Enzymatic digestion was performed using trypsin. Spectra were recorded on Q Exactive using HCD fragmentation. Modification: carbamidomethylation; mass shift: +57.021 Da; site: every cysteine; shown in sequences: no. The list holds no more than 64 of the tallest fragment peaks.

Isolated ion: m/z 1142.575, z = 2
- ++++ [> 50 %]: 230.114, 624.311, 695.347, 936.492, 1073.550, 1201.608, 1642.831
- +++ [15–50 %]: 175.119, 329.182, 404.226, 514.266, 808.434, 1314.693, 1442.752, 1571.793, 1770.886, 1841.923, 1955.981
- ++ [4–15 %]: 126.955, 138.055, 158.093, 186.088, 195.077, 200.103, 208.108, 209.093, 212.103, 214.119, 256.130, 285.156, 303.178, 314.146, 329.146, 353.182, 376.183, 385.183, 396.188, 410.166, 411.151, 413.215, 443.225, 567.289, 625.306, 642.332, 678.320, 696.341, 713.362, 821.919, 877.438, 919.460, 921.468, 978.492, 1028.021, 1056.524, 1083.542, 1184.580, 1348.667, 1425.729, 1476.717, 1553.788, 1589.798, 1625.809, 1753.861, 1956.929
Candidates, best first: {"TQVNAQAEQLQHQLAGYTQR": 0.99}
Bond coverage: 18 of 19; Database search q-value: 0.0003; Neutral mass: 2283.135 Da; Order taken from the database: T1-Q2
Fragment annotation:
158.093,y1-NH3
175.119,y1
186.088,internal NA
200.103,internal AQ
212.103,b2-H2O
214.119,internal VN
230.114,b2
285.156,internal VNA
303.178,y2
314.146,internal NAQ
329.146,internal QAE
329.182,b3
385.183,internal NAQA
404.226,y3
413.215,internal QVNA
443.225,b4
514.266,b5
567.289,y4
624.311,y5
678.320,y6-NH3
695.347,y6
713.362,b7
808.434,y7
821.919,y14++
877.438,y15-NH3++
919.460,y8-NH3
921.468,y16++
936.492,y8
978.492,y17++
1028.021,y18++
1056.524,y9-NH3
1073.550,y9
1083.542,b10
1184.580,y10-NH3
1201.608,y10
1314.693,y11
1348.667,b12
1425.729,y12-NH3
1442.752,y12
1476.717,b13
1553.788,y13-H2O
1571.793,y13
1589.798,b14
1625.809,y14-NH3
1642.831,y14
1753.861,y15-NH3
1770.886,y15
1841.923,y16
1955.981,y17